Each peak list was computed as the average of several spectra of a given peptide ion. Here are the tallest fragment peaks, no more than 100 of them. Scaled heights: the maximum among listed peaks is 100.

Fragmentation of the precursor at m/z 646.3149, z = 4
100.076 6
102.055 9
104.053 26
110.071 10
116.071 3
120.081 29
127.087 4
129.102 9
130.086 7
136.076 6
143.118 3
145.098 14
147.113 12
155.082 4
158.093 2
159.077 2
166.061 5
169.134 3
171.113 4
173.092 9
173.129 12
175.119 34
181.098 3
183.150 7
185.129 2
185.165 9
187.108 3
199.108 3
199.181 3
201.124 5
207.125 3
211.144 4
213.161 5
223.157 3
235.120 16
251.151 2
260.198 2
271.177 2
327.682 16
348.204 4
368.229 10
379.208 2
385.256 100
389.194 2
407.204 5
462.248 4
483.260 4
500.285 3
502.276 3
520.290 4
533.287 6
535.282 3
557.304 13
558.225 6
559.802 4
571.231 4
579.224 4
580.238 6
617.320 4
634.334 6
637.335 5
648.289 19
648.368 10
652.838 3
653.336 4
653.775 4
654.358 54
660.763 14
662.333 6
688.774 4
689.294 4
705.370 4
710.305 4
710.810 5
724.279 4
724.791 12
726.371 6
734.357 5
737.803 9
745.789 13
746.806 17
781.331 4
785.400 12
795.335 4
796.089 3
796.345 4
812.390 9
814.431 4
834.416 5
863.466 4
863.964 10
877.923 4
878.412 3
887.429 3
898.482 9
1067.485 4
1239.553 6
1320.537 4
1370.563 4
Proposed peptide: ATPHINAEM[+15.9949]GDFADVVLMPGDPLR, high, 99%
Modifications: oxidation on M9
Chemical formula: C112H176N30O36S2
Calculated monoisotopic mass: 2581.2305 Da
Matched intensity: 60%
Backbone bonds with an ion: 13 of 23
Protein match: Purine nucleoside phosphorylase DeoD-type (deoD, P0ABP8)
Residues: 2-25
Order not fixed by the main ion series: A1-T2, P3-H4, M9-V16, P22-L23
Peaks accounted for:
ion	m/z
immonium E	102.06
immonium M	104.05
immonium H	110.07
immonium F	120.08
a2	145.10
b2-H2O	155.08
y1-NH3	158.09
internal TP-CO	171.11
b2	173.09
y1	175.12
internal TP-H2O	181.10
internal PL-CO	183.15
internal VL-CO	185.17
internal TP	199.11
internal PH-CO	207.13
internal PL	211.14
internal VL	213.16
internal HI-CO	223.16
internal PH	235.12
internal HI	251.15
y2-NH3	271.18
y6++	327.68
internal PHI	348.20
y3-NH3	368.23
a4	379.21
y3	385.26
b4-H2O	389.19
b4	407.20
internal PHIN	462.25
y4-NH3	483.26
y4	500.29
b5-H2O	502.28
b5	520.29
internal PHINA	533.29
y5	557.30
b6	634.33
y6-NH3	637.34
y6	654.36
internal PHINAE	662.33
b7	705.37
y7	785.40
b8	834.42
y8	898.48

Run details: The specimen is from Escherichia coli. Fragmentation technique: HCD.